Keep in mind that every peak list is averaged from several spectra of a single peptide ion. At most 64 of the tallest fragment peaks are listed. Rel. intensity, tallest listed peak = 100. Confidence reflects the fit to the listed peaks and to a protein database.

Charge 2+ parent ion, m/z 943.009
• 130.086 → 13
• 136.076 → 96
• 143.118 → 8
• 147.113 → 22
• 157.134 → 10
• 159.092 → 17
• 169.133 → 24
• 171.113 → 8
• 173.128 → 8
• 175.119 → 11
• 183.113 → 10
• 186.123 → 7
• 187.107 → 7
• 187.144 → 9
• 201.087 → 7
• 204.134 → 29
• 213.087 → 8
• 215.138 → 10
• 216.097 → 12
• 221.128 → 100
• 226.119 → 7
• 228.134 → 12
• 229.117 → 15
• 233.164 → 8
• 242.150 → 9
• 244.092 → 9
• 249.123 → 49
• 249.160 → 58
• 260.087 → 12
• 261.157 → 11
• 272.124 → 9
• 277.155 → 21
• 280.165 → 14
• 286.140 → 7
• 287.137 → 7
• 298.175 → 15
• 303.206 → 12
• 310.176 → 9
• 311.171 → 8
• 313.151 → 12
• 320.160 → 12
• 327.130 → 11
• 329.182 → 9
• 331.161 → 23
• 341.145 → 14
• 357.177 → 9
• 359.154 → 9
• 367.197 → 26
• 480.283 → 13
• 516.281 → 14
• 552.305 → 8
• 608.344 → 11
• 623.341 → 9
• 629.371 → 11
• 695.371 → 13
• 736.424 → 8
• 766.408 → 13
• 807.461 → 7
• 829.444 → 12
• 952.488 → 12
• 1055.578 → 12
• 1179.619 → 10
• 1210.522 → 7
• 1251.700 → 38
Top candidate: YLSNGVPVTFALAELYK - 99%
Modified residues: none | Monoisotopic mass: 1884.0033 Da | Order not shown by the fragments: Y1-L2, S3-V6, P7-V8, T9-F10, E14-L15
What each peak is:
136.08,Y immonium
249.16,a2+
1251.70,y11+
147.11,y1+
277.16,b2+
298.18,int PVT
516.28,int PVTFA
280.17,int PVT-H2O
130.09,y1-NH3+
320.16,int TFA
1055.58,y9+
629.37,int PVTFAL
310.18,y2+
623.34,y5+
552.31,y4+
736.42,y6+
807.46,y7+

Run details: The sample material stems from Escherichia coli. Acquired with HCD fragmentation.